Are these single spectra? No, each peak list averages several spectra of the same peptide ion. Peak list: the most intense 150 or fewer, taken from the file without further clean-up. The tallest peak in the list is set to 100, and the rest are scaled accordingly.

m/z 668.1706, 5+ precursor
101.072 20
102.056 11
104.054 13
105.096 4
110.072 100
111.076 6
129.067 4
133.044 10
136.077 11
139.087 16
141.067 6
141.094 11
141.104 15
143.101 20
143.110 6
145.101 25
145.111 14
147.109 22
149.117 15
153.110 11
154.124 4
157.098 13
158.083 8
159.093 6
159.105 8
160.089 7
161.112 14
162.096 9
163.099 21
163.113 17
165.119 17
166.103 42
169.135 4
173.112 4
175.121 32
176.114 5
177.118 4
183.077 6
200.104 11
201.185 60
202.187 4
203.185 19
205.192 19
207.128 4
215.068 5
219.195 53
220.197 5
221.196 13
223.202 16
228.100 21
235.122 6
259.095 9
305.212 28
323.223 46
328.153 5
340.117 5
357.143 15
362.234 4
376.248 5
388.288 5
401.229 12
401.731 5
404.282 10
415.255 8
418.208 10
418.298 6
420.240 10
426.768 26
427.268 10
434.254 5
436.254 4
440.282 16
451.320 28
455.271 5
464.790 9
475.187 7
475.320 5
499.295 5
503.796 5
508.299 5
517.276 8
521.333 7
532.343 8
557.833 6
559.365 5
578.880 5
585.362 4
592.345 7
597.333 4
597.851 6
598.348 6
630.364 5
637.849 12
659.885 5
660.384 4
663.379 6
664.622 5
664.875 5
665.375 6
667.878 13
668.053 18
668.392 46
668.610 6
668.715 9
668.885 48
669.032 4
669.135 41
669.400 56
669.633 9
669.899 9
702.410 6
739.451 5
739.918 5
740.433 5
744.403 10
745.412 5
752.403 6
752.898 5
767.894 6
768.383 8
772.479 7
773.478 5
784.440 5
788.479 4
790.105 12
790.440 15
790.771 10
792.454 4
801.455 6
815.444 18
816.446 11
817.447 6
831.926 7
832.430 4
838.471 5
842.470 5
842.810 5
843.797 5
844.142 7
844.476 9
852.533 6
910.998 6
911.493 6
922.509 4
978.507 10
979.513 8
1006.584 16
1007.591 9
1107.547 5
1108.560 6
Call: (itraq8)-RQPDLTVC(cam)MEQVHK(itraq8)PHNVSAIIR
Conf.: confident
Calculated mass: 3335.8168 Da | Explained intensity: 20% | Cleavages seen: 12 of 22 | From protein: tRNA (guanosine(18)-2'-O)-methyltransferase (trmH, P0AGJ2) | Location: 16-38 | Taxon: Escherichia coli | Residues the ladder does not order: R1-D4, L5-T6, M9-E10, H13-K14, N17-V18, S19-I22
Labelled peaks: 101.07 (immonium Q); 102.06 (immonium E); 104.05 (immonium M); 110.07 (immonium H); 111.08 (immonium H isotope); 133.04 (immonium C(cam)); 175.12 (y(1)); 305.21 (cleaved tag); 401.23 (b(4)++); 401.73 (b(4)++ isotope); 455.27 (y(8)++); 499.30 (b(6)-H2O++); 503.80 (y(9)++); 508.30 (b(6)++); 557.83 (b(7)++); 559.37 (y(5)); 637.85 (b(8)++); 767.89 (b(10)++); 772.48 (y(7)); 773.48 (y(7) isotope); 784.44 (b(4)-NH3); 788.48 (y(11)++); 801.46 (b(4)); 831.93 (b(11)++); 832.43 (b(11)++ isotope); 1006.58 (y(9)); 1007.59 (y(9) isotope)

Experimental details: The origin of the sample is Escherichia coli. The fragmentation method was HCD.